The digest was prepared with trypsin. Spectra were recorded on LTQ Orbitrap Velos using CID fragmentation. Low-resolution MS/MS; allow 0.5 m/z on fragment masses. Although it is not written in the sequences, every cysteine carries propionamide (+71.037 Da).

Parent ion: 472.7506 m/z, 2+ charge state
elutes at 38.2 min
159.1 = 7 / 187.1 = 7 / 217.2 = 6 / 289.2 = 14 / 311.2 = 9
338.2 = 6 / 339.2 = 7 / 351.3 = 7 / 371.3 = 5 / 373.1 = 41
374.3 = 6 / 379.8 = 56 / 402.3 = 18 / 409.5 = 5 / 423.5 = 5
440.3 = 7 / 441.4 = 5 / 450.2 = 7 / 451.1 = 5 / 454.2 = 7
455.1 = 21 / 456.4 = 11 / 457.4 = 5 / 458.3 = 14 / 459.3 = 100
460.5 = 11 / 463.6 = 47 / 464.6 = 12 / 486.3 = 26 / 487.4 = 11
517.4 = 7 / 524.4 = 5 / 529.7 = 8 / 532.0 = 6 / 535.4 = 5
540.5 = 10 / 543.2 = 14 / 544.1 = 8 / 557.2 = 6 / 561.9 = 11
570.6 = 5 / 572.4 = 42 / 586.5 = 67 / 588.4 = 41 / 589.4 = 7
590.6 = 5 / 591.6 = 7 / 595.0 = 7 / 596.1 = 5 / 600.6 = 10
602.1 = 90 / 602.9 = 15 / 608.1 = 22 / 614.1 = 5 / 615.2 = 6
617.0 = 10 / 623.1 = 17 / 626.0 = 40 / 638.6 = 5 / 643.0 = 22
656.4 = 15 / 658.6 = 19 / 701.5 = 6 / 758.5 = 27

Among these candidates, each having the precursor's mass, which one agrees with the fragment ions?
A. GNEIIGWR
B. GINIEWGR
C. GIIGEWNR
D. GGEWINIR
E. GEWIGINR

Select E (GEWIGINR). In terms of matched b and y ions, the counts are 0 for A, 0 for B, 2 for C, 4 for D and 11 for E.

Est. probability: 99%
Annotation: y2 at 289.2, y3 at 402.3, y4 at 459.3, y5 at 572.4, y6 at 758.5, y6++ at 379.8, b2 at 187.1, b3 at 373.1, b4 at 486.3, b5 at 543.2, b6 at 656.4, p-H2O++ at 463.6, b3 M+1 at 374.3, y4 M+1 at 460.5, b4 M+1 at 487.4